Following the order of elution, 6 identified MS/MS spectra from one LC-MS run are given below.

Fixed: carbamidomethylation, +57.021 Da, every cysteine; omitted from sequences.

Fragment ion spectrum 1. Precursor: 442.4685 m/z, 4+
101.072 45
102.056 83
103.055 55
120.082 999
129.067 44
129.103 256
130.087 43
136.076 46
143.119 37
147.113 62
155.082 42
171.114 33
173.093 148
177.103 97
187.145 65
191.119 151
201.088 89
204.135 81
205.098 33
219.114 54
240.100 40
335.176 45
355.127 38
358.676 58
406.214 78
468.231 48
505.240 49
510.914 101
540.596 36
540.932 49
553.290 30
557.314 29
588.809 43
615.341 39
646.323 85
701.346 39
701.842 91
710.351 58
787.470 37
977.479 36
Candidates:
1. FAEQDAKEEANKAMGK (firm)
Explained intensity: 75% | Protein match: Peptidyl-prolyl cis-trans isomerase FKBP5 (FKBP5, Q13451)
Fragment annotation: 101.07: immonium Q, 102.06: immonium E, 120.08: immonium F, 129.10: y1-H2O, 130.09: y1-NH3, 147.11: y1, 173.09: int(AE-CO), 191.12: a2, 201.09: int(AE), 204.14: y2, 219.11: b2, 335.18: y3, 406.21: y4, 540.60: y15^3, 540.93: y15^3+i, 553.29: y10^2, 588.81: y11^2, 646.32: y12^2, 701.35: y13-H2O^2, 701.84: y13-NH3^2, 710.35: y13^2, 977.48: y9

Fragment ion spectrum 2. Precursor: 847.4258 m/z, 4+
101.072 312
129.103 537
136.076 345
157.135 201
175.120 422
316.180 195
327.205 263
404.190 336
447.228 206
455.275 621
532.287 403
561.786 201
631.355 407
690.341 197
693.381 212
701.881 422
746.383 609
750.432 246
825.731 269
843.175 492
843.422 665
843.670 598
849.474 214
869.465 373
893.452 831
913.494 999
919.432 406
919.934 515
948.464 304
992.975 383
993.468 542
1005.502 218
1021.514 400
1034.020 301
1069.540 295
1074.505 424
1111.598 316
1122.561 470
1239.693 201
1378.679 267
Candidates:
1. ALNRPPTYPTKYFGCELGAQTQFDVKNDR (firm)
Explained intensity: 83% | Protein match: Eukaryotic translation initiation factor 5 (EIF5, P55010)
Fragment annotation: 101.07: immonium Q, 136.08: immonium Y, 157.14: a2, 175.12: y1, 316.18: y5^2, 327.21: int(PTK), 404.19: y3, 447.23: y7^2, 455.28: b4, 532.29: y4, 561.79: y9^2, 631.36: y5, 701.88: b12^2, 746.38: y6, 750.43: b7, 843.18: p-NH3^4, 843.42: p-NH3^4+i, 843.67: p-NH3^4+2i, 893.45: y7, 913.49: b8, 919.43: y16^2, 919.93: y16^2+i, 948.46: b16^2, 992.98: y17^2, 993.47: y17^2+i, 1021.51: y8, 1074.51: y18^2, 1111.60: b10, 1122.56: y9, 1239.69: b11, 1378.68: y12

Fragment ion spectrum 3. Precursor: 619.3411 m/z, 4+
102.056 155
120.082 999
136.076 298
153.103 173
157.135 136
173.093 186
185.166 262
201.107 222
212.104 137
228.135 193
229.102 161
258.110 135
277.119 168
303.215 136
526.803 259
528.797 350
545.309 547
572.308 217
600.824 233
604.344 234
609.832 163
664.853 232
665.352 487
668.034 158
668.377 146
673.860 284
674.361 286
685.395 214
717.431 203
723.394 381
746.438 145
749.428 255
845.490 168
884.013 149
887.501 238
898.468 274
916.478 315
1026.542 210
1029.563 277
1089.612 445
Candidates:
1. KSVAEGLSGSLVQEPFQLATEKR (firm)
Explained intensity: 66% | Protein match: Targeting protein for Xklp2 (TPX2, Q9ULW0)
Fragment annotation: 102.06: immonium E, 120.08: immonium F, 173.09: int(AT), 228.14: int(VQ), 258.11: int(QE), 303.22: y2, 545.31: y9^2, 572.31: b6, 600.82: y10-H2O^2, 604.34: y5, 609.83: y10^2, 664.85: y11-H2O^2, 665.35: y11-NH3^2, 673.86: y11^2, 674.36: y11^2+i, 685.40: b7, 717.43: y6, 723.39: y12^2, 845.49: y7, 898.47: b10-H2O, 916.48: b10, 1029.56: b11, 1089.61: y9

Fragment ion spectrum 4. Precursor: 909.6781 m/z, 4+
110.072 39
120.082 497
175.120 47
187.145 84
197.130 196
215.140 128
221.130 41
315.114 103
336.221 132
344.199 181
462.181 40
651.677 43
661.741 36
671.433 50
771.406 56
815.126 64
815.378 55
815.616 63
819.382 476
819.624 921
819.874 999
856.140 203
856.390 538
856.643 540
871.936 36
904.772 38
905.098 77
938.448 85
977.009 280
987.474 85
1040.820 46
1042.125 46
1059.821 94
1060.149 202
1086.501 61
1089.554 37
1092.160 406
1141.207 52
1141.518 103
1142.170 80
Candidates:
1. ITFPGCFTNTCCSHPLSNPAELEESDALGVRR (good)
Explained intensity: 64% | Protein match: Isopentenyl-diphosphate Delta-isomerase 1 (IDI1, Q13907)
Fragment annotation: 110.07: immonium H, 120.08: immonium F, 175.12: y1, 187.15: a2, 197.13: b2-H2O, 215.14: b2, 315.11: int(PGC), 336.22: y6^2, 344.20: b3-H2O, 462.18: int(FPGC), 651.68: y18^3, 671.43: y6, 771.41: y14^2, 819.38: y29^4, 856.14: y30^4, 856.39: y30^4+i, 856.64: y30^4+2i, 871.94: y16^2, 904.77: y24^3, 938.45: y25^3, 977.01: y18^2, 987.47: y26^3, 1040.82: y27^3, 1059.82: y28^3, 1060.15: y28^3+i, 1092.16: y29^3, 1141.21: y30^3

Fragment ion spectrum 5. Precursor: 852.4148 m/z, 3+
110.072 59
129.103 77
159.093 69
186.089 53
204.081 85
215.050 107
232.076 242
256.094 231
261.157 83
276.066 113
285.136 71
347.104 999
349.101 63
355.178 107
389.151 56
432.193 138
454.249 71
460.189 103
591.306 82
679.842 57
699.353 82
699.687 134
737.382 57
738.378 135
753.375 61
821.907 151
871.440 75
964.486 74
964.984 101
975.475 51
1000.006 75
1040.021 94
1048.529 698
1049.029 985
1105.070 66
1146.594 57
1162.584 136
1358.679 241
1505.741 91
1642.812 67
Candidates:
1. ACDLPAWVHFPDTERAEWLNK (firm)
Explained intensity: 88% | Protein match: Extended synaptotagmin-2 (ESYT2, A0FGR8)
Fragment annotation: 110.07: immonium H, 129.10: y1-H2O, 159.09: immonium W, 204.08: a2, 232.08: b2, 261.16: y2, 276.07: int(CD), 285.14: int(HF), 347.10: b3, 355.18: int(PAW), 389.15: int(CDL), 432.19: a4, 454.25: int(PAWV), 460.19: b4, 591.31: int(PAWVH), 679.84: y11^2, 738.38: int(PAWVHF), 753.38: y12^2, 821.91: y13^2, 871.44: y14^2, 964.49: y15^2, 964.98: y15^2+i, 1000.01: y16^2, 1040.02: y17-NH3^2, 1048.53: y17^2, 1049.03: y17^2+i, 1105.07: y18^2, 1146.59: y9, 1162.58: y19^2, 1358.68: y11, 1505.74: y12, 1642.81: y13

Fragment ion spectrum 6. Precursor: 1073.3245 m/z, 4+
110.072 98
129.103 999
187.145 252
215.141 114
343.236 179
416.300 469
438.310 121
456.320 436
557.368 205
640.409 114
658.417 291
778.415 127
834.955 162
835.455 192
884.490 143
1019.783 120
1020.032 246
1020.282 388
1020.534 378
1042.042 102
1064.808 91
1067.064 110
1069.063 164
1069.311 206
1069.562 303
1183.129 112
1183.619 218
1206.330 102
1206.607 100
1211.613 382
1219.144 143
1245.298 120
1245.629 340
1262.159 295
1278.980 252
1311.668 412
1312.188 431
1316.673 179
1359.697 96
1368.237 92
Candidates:
1. TLKLTTPTYGDLNHLVSATMSGVTTCLRFPGQLNADLRK (good)
Explained intensity: 87%
Fragment annotation: 110.07: immonium H, 129.10: y1-H2O, 187.15: a2, 215.14: b2, 343.24: b3, 416.30: y3, 438.31: b4-H2O, 456.32: b4, 557.37: b5, 640.41: b6-H2O, 658.42: b6, 778.42: b14^2, 834.96: b15^2, 835.46: y14-H2O^2, 884.49: b16^2, 1019.78: y37^4, 1020.03: y37^4+i, 1020.28: y37^4+2i, 1020.53: y37^4+3i, 1067.06: y19^2, 1069.06: p-NH3^4, 1069.31: p-NH3^4+i, 1069.56: p-NH3^4+2i, 1183.13: y21^2, 1211.61: y33^3, 1245.30: y34^3, 1245.63: y34^3+i, 1262.16: y23^2, 1278.98: y35^3, 1311.67: y24^2, 1316.67: y36^3, 1359.70: y25-NH3^2, 1368.24: y25^2

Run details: The sample derives from Homo sapiens. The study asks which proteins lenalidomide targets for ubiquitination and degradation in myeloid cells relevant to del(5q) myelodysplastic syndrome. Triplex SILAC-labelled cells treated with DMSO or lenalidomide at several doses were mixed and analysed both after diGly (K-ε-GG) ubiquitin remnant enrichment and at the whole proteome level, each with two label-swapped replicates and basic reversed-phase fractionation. Sample conditions: extract: whole proteome; method: triplex SILAC (light/medium/heavy), basic reversed-phase fractionation, Q Exactive; silac mix: light DMSO, medium lenalidomide 1 uM, heavy lenalidomide 10 uM; fraction: 15. The protease used was trypsin. Precursors were fragmented using HCD.